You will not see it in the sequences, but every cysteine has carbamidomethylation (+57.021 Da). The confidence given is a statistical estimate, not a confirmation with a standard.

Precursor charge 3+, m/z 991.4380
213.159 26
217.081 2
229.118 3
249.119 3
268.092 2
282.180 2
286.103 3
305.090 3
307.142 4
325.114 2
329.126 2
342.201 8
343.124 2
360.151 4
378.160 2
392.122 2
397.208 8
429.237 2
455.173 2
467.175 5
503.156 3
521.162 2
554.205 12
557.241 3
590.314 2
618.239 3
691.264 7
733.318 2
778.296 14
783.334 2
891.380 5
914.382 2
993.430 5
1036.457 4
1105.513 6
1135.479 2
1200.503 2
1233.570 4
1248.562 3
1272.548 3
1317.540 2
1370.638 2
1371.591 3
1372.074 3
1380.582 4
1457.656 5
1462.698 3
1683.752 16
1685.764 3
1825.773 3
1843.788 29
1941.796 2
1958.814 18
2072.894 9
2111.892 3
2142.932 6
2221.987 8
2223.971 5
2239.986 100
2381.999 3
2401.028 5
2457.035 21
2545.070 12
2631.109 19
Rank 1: LVESSGCPALDCPESHQITLSHSCCK, 99%
Mods: only the fixed ones | Formula: C120H194N36O44S4 | Precursor error: -0.4 ppm | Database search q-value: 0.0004 | Protein match: Protein kinase C-binding protein NELL2 (NELL2, Q99435) | Position in protein: 368-393 | Neutral mass: 2971.292 Da | Order taken from the database: L1-V2, P13-E14, I18-T19, C25-K26
Ions assigned: 213.159: b2 | 217.081: internal ES | 229.118: internal VE | 282.180: internal PAL | 305.090: internal SGC | 307.142: y2 | 329.126: internal CPA | 342.201: b3 | 392.122: internal SSGC | 397.208: internal PALD | 429.237: b4 | 467.175: y3 | 554.205: y4 | 557.241: internal PALDC | 691.264: y5 | 733.318: b7 | 778.296: y6 | 891.380: y7 | 1036.457: y17++ | 1105.513: y9 | 1200.503: y20++ | 1233.570: y10 | 1272.548: y22++ | 1370.638: y11 | 1372.074: y24-NH3++ | 1380.582: y24++ | 1457.656: y12 | 1683.752: y14 | 1825.773: y15-H2O | 1843.788: y15 | 1941.796: y16-NH3 | 1958.814: y16 | 2142.932: y18 | 2221.987: y19-H2O | 2239.986: y19 | 2381.999: y20-H2O | 2457.035: y21 | 2631.109: y23

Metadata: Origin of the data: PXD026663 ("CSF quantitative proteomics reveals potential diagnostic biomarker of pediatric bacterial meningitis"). Taxonomy: Homo sapiens. Conditions of this sample: material: cerebrospinal fluid. Protease for the digest: trypsin. Measured on Q Exactive. Multiply charged fragments may be listed at their singly charged m/z, since the data were charge-deconvoluted.